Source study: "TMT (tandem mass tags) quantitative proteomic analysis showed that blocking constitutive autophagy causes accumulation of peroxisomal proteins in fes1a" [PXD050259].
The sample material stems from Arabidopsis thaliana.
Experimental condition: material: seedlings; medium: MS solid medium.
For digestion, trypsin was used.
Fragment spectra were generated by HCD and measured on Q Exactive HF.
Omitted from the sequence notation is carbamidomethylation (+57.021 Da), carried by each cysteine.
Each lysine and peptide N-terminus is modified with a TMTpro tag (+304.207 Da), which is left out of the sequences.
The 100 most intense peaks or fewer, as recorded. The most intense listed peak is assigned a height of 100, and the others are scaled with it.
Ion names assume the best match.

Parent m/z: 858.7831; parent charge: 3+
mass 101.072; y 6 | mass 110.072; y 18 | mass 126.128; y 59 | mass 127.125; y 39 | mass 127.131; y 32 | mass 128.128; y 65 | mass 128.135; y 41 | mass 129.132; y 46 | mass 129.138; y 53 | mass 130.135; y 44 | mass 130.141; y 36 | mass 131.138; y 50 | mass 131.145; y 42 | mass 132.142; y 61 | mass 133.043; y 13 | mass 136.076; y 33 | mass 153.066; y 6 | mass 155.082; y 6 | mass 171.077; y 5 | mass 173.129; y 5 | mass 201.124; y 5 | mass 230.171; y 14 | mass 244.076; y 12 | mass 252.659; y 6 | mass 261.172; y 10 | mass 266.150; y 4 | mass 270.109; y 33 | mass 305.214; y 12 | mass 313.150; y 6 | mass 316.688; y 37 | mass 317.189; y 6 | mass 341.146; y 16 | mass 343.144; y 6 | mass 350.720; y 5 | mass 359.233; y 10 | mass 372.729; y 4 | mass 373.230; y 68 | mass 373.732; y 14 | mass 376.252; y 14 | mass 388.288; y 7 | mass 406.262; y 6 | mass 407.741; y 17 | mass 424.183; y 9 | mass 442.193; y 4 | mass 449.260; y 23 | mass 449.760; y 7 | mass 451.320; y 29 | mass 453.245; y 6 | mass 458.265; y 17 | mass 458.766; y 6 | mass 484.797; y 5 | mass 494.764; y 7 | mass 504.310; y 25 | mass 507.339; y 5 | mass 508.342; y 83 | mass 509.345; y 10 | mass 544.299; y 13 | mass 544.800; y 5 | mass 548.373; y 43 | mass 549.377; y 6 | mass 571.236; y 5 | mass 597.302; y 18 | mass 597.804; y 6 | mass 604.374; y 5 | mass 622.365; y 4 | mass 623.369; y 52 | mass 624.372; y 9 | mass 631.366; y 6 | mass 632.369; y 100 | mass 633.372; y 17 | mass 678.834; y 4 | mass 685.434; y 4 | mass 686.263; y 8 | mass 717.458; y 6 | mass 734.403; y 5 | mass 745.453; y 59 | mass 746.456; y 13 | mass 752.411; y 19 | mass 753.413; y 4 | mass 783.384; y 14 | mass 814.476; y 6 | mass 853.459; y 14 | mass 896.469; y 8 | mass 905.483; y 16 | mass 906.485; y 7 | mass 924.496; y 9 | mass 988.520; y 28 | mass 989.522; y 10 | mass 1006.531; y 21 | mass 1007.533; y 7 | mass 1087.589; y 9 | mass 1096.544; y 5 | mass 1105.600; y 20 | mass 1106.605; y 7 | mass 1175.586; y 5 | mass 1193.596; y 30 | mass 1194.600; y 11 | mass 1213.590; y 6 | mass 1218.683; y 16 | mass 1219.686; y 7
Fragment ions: 451.320 y1 +K; 508.342 y2 +G; 623.369 y3 +N(+0.98); 752.411 y4 +E; 853.459 y5 +T; 924.496 y6 +A; 1096.544 y8 +GD; 1193.596 y9 +P; 597.302 y9++; 678.834 y10++ +Y; 376.252 b1 +A; 504.310 b2 +Q; 632.369 b3 +Q; 745.453 b4 +I; 905.483 b5 +C; 1006.531 b6 +T; 1105.600 b7 +V; 1218.683 b8 +L; 734.403 y4-H2O; 1175.586 y9-H2O; 988.520 b6-H2O; 1087.589 b7-H2O; 604.374 a3; 717.458 a4; 155.082 int. PG; 173.129 int. TV-CO; 201.124 int. TV; 270.109 int. PGD; 341.146 int. PGDA; 442.193 int. PGDAT; 571.236 int. PGDATE; 101.072 imm Q; 133.043 imm C(cam); 136.076 imm Y; 305.214 intact tag; 126.128 tag reporter; 127.125 tag reporter; 127.131 tag reporter; 128.128 tag reporter; 128.135 tag reporter; 129.132 tag reporter; 129.138 tag reporter; 130.135 tag reporter; 130.141 tag reporter; 131.138 tag reporter; 131.145 tag reporter; 132.142 tag reporter; 509.345 y2 isotope; 597.804 y9++ isotope; 624.372 y3 isotope; 633.372 b3 isotope; 746.456 b4 isotope; 753.413 y4 isotope; 906.485 b5 isotope; 989.522 b6-H2O isotope; 1007.533 b6 isotope; 1106.605 b7 isotope; 1194.600 y9 isotope; 1219.686 b8 isotope
Suggested sequence: AQQICTVLYPGDATEN(+0.98)GK 0.99
Molecular formula: C99[13C]14H182N24[15N]4O37S
Calculated monoisotopic mass: 2573.3292 Da
Precursor error: -0.7 ppm
Neutral mass: 2573.327 Da
Residues the ladder does not order: G11-D12